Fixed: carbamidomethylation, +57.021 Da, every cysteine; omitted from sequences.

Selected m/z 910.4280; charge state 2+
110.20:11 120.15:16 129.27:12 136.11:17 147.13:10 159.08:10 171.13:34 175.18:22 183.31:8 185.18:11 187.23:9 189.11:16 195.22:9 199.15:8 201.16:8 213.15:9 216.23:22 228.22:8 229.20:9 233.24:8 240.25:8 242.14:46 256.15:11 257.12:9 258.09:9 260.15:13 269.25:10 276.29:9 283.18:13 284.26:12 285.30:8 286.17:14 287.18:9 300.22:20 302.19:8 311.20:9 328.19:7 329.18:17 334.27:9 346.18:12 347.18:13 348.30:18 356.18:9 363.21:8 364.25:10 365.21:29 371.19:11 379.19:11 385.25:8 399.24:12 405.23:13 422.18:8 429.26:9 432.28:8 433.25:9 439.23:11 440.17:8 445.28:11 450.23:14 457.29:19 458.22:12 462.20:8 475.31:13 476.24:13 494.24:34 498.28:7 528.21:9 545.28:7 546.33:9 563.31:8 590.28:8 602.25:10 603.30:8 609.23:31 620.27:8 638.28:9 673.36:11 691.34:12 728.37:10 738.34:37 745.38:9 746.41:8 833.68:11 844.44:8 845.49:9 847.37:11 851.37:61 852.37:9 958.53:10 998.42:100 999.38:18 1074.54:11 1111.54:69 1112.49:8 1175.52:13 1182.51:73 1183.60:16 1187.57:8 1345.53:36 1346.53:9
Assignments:
175.18 → y1 +R
365.21 → y2 +W[Trp->Kynurenin]
494.24 → y3 +E
609.23 → y4 +D
738.34 → y5 +E
851.37 → y6 +L
998.42 → y7 +F
1111.54 → y8 +L
1182.51 → y9 +A
1345.53 → y10 +Y
673.36 → y10(2+)
189.11 → b2 +TS
260.15 → b3 +A
347.18 → b4 +S
475.31 → b5 +Q
638.28 → b6 +Y
476.24 → y3-18
171.13 → b2-18
242.14 → b3-18
329.18 → b4-18
457.29 → b5-18
620.27 → b6-18
691.34 → b7-18
120.15 → imm(F)
136.11 → imm(Y)
852.37 → y6+i
999.38 → y7+i
1112.49 → y8+i
1183.60 → y9+i
1346.53 → y10+i
Ranking:
#1 TSASQYALFLEDEW[Trp->Kynurenin]R	45%
#2 TSASQYALFIEDEW[Trp->Kynurenin]R	45%
The I/L forms fit the peaks equally well.

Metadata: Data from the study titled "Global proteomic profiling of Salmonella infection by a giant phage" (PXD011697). Conditions of this sample: organism: Salmonella enterica serovar Typhimurium; material: cells; medium: M9CA medium with glucose. Peptides were produced with trypsin as the protease. Instrument | Orbitrap Fusion Lumos. The fragment scans are low resolution (about ±0.5 m/z).